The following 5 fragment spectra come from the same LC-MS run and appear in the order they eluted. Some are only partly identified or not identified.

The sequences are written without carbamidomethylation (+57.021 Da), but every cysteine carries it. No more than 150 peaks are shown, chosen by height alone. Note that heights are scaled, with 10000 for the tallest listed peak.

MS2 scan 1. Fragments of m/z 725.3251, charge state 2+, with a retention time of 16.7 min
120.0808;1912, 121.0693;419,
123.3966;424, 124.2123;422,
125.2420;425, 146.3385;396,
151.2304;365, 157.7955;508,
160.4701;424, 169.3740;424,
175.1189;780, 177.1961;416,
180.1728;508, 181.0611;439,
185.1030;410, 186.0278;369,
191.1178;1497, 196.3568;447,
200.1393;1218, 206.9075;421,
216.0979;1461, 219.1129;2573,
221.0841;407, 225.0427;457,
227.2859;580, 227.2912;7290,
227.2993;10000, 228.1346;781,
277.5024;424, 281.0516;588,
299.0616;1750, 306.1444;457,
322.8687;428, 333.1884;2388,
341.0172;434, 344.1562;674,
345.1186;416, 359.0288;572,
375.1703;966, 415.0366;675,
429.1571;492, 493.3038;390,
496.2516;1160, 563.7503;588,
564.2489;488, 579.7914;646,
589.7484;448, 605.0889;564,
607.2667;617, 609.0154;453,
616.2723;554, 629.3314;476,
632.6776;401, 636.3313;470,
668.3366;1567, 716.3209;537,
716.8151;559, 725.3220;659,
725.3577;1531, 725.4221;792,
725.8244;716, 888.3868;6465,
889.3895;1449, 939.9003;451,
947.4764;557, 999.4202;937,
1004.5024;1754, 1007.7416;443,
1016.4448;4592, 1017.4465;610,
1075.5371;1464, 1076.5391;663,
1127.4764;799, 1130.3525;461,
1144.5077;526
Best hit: FASQQGM[Dioxidation]TAYGTR 0.90
Elemental formula: C60H92N18O22S | Measured neutral mass: 1448.636 Da
Explained peaks:
y(1)	175.1189
y(3)	333.1884
y(4)	496.2516
y(6)	668.3366
y(8)	888.3868
y(9)	1016.4448
y(10)	1144.5077
y(11)²⁺	616.2723
b(2)	219.1129
b(3)	306.1444
y(9)-NH3	999.4202
y(10)-NH3	1127.4764
y(10)-H2O²⁺	563.7503
y(11)-H2O²⁺	607.2667
a(2)	191.1178
p-H2O²⁺	716.3209
p-NH3²⁺	716.8151
p²⁺	725.3220
int SQQ	344.1562
immonium F	120.0808
y(10)-H2O²⁺ M+1	564.2489
p²⁺ M+1	725.8244
y(8) M+1	889.3895
y(9) M+1	1017.4465

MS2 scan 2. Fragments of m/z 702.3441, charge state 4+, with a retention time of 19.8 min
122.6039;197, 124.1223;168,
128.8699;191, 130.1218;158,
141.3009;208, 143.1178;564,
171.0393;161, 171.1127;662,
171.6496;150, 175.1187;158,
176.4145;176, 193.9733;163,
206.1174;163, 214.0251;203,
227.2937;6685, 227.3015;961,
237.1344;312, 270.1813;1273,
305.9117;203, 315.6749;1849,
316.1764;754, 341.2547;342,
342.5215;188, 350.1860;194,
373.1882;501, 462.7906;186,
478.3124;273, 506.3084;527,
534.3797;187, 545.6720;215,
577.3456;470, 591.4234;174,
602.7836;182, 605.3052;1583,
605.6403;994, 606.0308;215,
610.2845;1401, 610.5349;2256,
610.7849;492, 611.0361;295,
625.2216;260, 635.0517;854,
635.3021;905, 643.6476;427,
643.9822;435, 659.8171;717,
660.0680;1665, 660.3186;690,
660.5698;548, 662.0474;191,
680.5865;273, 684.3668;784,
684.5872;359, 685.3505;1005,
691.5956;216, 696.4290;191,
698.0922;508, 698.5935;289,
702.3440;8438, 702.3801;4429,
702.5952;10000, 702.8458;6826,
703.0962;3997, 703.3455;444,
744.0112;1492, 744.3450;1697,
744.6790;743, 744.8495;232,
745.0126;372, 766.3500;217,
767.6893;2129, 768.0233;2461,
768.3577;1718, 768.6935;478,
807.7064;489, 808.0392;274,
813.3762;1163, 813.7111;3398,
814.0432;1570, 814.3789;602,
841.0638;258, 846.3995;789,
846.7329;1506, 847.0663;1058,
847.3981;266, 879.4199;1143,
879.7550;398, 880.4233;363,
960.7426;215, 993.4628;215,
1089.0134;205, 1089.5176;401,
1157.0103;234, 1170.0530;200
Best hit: AVVVHAGEDDLGRGGNQASVEN[Deamidated]GNAGRR 0.85
Elemental formula: C112H184N42O43 | Measured neutral mass: 2805.347 Da
Explained peaks:
y(1)	175.1187
y(6)²⁺	315.6749
y(7)²⁺	373.1882
y(18)³⁺	605.3052
y(19)³⁺	643.6476
y(22)³⁺	744.0112
y(23)³⁺	767.6893
y(24)³⁺	813.3762
y(25)³⁺	846.3995
y(25)⁴⁺	635.0517
y(26)³⁺	879.4199
y(26)⁴⁺	659.8171
y(27)⁴⁺	684.5872
b(2)	171.1127
b(3)	270.1813
b(5)	506.3084
b(6)	577.3456
b(10)	993.4628
b(22)²⁺	1089.0134
a(2)	143.1178
a(5)	478.3124
p-NH3⁴⁺	698.0922
p⁴⁺	702.3440
y(6)²⁺ M+1	316.1764
y(18)³⁺ M+1	605.6403
y(25)⁴⁺ M+1	635.3021
y(19)³⁺ M+1	643.9822
y(26)⁴⁺ M+1	660.0680
y(26)⁴⁺ M+2	660.3186
y(26)⁴⁺ M+3	660.5698
p⁴⁺ M+1	702.5952
p⁴⁺ M+2	702.8458
p⁴⁺ M+3	703.0962
y(22)³⁺ M+1	744.3450
y(22)³⁺ M+2	744.6790
y(22)³⁺ M+3	745.0126
y(23)³⁺ M+1	768.0233
y(23)³⁺ M+2	768.3577
y(23)³⁺ M+3	768.6935
y(25)³⁺ M+1	846.7329
y(25)³⁺ M+2	847.0663
y(25)³⁺ M+3	847.3981
y(26)³⁺ M+1	879.7550
b(22)²⁺ M+1	1089.5176

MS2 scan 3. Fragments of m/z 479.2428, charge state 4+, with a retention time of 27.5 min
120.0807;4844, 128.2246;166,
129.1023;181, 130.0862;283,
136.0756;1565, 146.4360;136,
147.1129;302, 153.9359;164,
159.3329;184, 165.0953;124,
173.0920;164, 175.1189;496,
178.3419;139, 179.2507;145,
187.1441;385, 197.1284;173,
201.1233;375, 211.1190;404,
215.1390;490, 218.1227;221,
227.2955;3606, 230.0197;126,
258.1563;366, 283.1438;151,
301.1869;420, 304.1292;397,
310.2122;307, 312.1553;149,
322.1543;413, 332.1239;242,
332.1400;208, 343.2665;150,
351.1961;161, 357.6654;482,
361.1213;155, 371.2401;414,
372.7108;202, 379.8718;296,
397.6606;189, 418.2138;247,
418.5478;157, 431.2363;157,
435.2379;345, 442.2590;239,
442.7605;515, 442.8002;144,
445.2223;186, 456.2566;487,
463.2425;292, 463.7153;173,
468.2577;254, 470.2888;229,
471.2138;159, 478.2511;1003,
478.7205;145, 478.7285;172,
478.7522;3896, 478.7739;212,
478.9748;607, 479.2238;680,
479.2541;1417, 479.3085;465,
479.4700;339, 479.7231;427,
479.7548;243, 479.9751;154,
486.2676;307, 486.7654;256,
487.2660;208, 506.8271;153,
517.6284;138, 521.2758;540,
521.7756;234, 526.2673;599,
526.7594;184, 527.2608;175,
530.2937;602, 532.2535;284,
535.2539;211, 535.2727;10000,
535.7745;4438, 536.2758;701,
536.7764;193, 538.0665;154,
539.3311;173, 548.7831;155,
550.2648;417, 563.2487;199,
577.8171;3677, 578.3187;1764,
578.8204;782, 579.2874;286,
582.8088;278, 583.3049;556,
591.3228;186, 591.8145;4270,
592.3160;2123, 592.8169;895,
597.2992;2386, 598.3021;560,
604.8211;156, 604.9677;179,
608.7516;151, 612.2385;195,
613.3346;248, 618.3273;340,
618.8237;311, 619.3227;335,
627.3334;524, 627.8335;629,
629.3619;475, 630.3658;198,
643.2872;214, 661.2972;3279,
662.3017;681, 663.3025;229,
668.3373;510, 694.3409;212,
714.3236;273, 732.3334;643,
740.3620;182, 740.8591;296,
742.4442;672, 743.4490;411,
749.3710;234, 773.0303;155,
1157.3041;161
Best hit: ARVEVERDNLAE[Dehydrated]DIM[Oxidation]R 0.80; else ARVEVERDNLAED[Dehydrated]IM[Oxidation]R 0.10
The peaks do not settle the modification site.
Measured neutral mass: 1912.942 Da
Explained peaks (top candidate):
y(1)	175.1189
y(2)	322.1543
y(3)	435.2379
y(3)²⁺	218.1227
y(4)	550.2648
y(5)	661.2972
y(6)	732.3334
b(4)	456.2566
b(9)²⁺	535.2727
b(10)²⁺	591.8145
b(11)²⁺	627.3334
b(13)²⁺	740.3620
y(2)-CH4SO	258.1563
y(3)-CH4SO	371.2401
y(3)-NH3	418.2138
y(4)-CH4SO	486.2676
y(4)-H2O	532.2535
y(5)-CH4SO	597.2992
y(5)-H2O	643.2872
y(6)-CH4SO	668.3373
y(6)-H2O	714.3236
y(6)-H2O²⁺	357.6654
b(2)-NH3	211.1190
b(9)-H2O²⁺	526.2673
b(9)-NH3²⁺	526.7594
b(10)-H2O²⁺	582.8088
b(10)-NH3²⁺	583.3049
b(11)-H2O²⁺	618.3273
p-CH4SO⁴⁺	463.2425
b(9)-NH3²⁺ M+1	527.2608
b(9)²⁺ M+1	535.7745
b(9)²⁺ M+2	536.2758
b(9)²⁺ M+3	536.7764
b(10)²⁺ M+1	592.3160
b(10)²⁺ M+2	592.8169
y(5)-CH4SO M+1	598.3021
b(11)-H2O²⁺ M+1	618.8237
b(11)-H2O²⁺ M+2	619.3227
b(11)²⁺ M+1	627.8335
y(5) M+1	662.3017
y(5) M+2	663.3025
b(13)²⁺ M+1	740.8591

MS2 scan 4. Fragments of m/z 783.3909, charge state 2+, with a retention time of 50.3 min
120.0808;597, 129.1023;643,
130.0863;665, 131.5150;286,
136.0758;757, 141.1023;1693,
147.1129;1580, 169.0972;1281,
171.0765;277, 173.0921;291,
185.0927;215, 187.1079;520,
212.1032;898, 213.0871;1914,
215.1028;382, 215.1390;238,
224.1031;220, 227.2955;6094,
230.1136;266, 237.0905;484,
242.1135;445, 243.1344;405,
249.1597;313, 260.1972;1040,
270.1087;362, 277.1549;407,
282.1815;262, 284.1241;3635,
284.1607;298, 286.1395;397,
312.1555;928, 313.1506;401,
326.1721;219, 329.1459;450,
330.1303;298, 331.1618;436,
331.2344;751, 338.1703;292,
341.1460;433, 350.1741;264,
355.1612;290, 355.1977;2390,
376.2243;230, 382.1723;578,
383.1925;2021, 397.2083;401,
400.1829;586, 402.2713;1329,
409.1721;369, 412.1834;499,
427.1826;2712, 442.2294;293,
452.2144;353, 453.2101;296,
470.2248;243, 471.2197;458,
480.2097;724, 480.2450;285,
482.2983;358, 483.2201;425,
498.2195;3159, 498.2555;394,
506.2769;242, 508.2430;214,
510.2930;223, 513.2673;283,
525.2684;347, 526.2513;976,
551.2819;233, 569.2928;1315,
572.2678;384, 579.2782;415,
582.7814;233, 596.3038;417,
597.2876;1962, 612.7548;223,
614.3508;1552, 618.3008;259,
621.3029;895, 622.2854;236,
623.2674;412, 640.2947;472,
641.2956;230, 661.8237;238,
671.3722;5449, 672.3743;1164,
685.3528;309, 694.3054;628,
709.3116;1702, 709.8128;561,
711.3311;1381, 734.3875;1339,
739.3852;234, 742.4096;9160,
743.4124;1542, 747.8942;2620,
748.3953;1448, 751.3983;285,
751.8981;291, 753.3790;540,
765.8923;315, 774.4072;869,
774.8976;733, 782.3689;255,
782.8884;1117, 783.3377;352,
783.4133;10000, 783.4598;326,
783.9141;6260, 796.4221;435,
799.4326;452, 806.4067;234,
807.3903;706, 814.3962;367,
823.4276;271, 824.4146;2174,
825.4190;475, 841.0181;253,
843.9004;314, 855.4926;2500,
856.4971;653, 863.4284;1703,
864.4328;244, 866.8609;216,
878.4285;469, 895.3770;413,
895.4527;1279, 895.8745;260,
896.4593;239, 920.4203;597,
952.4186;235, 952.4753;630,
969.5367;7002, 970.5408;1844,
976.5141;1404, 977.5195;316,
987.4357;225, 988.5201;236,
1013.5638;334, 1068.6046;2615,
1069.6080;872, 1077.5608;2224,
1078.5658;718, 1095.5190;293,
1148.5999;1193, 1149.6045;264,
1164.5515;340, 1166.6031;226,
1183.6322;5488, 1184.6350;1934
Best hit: ASATSATLELDRLM[Oxidation]A 0.90
Elemental formula: C64H112N18O25S | Measured neutral mass: 1564.767 Da
Explained peaks:
y(2)	237.0905
y(3)	350.1741
y(4)	506.2769
y(5)	621.3029
y(6)	734.3875
y(7)	863.4284
y(8)	976.5141
y(9)	1077.5608
y(10)	1148.5999
b(3)	230.1136
b(4)	331.1618
y(2)-CH4SO	173.0921
y(7)-CH4SO	799.4326
y(8)-NH3²⁺	480.2450
y(9)-CH4SO	1013.5638
b(3)-H2O	212.1032
b(4)-H2O	313.1506
b(5)-H2O	400.1829
b(6)-H2O	471.2197
b(7)-H2O	572.2678
b(8)-H2O	685.3528
b(9)-H2O	814.3962
p-CH4SO²⁺	751.3983
p-CH4SO²⁺ M+1	751.8981
y(7) M+1	864.4328
y(8) M+1	977.5195
y(9) M+1	1078.5658
y(10) M+1	1149.6045

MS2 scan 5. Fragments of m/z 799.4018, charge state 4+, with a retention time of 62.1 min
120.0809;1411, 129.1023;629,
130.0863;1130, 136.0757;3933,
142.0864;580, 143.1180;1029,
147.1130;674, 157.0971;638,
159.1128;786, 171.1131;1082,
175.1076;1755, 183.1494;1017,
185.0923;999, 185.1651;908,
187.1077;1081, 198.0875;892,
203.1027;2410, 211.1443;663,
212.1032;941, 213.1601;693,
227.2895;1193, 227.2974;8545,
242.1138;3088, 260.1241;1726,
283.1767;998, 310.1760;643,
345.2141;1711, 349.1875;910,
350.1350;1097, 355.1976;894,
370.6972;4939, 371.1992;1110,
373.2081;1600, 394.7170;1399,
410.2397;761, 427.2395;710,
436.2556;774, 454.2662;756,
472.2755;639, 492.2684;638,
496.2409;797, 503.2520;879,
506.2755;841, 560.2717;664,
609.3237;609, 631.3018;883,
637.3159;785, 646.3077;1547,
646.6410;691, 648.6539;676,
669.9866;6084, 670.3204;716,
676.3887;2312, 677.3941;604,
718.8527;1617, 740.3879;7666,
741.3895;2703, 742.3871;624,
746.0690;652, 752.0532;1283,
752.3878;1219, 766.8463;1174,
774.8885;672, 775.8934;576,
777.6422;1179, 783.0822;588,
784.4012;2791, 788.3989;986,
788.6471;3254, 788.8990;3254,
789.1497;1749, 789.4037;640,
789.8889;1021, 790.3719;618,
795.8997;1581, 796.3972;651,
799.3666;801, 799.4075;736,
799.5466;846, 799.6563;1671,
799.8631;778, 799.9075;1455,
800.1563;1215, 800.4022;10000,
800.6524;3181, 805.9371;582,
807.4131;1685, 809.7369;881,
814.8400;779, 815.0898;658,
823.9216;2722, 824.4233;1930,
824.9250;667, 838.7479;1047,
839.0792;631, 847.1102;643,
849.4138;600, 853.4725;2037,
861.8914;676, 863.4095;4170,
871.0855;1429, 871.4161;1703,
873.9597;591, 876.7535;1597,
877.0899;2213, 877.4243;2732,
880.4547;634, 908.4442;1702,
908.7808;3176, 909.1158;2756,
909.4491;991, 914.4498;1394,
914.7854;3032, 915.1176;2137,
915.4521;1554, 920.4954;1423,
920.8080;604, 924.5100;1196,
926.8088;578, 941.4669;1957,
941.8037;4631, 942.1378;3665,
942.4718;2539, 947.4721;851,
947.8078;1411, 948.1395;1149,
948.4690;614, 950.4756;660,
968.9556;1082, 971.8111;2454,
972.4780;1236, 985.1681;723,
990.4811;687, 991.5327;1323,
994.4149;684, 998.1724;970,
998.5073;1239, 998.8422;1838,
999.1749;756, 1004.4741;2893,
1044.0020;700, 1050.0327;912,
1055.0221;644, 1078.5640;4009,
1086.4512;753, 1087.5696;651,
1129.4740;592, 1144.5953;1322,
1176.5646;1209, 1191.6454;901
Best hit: TTGIVLD[Dehydrated]SGDGVTHNVPIYEGYALPHAIM[Oxidation]R 0.10; else TTGIVLDSGD[Dehydrated]GVTHNVPIYEGYALPHAIM[Oxidation]R 0.10; else TTGIVLDS[Dehydrated]GDGVTHNVPIYEGYALPHAIM[Oxidation]R 0.05; else TTGIVLDSGDGVT[Dehydrated]HNVPIYEGYALPHAIM[Oxidation]R 0.05
The peaks do not settle the modification site.
Measured neutral mass: 3193.578 Da
Explained peaks (top candidate):
y(4)	506.2755
y(6)	740.3879
y(6)²⁺	370.6972
y(7)	853.4725
y(7)²⁺	427.2395
y(8)	924.5100
y(9)	1087.5696
y(10)	1144.5953
y(11)²⁺	637.3159
y(12)²⁺	718.8527
y(14)²⁺	823.9216
y(20)³⁺	752.0532
y(25)³⁺	908.4442
y(28)³⁺	998.1724
b(2)	203.1027
b(3)	260.1241
b(4)	373.2081
b(5)	472.2755
b(16)²⁺	774.8885
y(6)-CH4SO	676.3887
b(2)-H2O	185.0923
b(3)-H2O	242.1138
b(4)-H2O	355.1976
b(5)-H2O	454.2662
a(2)	175.1076
a(4)	345.2141
p⁴⁺	799.4075
int VLD[Dehydrated]	310.1760
int YEG	350.1350
int PIYE	503.2520
int PIYEG	560.2717
immonium Y	136.0757
y(6)²⁺ M+1	371.1992
y(6)-CH4SO M+1	677.3941
y(6) M+1	741.3895
y(6) M+2	742.3871
y(20)³⁺ M+1	752.3878
p⁴⁺ M+1	799.6563
p⁴⁺ M+2	799.9075
p⁴⁺ M+3	800.1563
y(14)²⁺ M+1	824.4233
y(14)²⁺ M+2	824.9250
y(25)³⁺ M+1	908.7808
y(25)³⁺ M+2	909.1158
y(25)³⁺ M+3	909.4491
y(28)³⁺ M+1	998.5073
y(28)³⁺ M+2	998.8422
y(28)³⁺ M+3	999.1749

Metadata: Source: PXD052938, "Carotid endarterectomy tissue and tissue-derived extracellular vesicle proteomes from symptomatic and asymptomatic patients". Organism: Homo sapiens. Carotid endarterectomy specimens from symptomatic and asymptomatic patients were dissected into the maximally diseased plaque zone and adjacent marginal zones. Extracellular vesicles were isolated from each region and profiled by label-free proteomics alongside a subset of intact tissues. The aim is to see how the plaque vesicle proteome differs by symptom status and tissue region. Enzyme: trypsin. Run on Orbitrap Exploris 480, fragmented with HCD.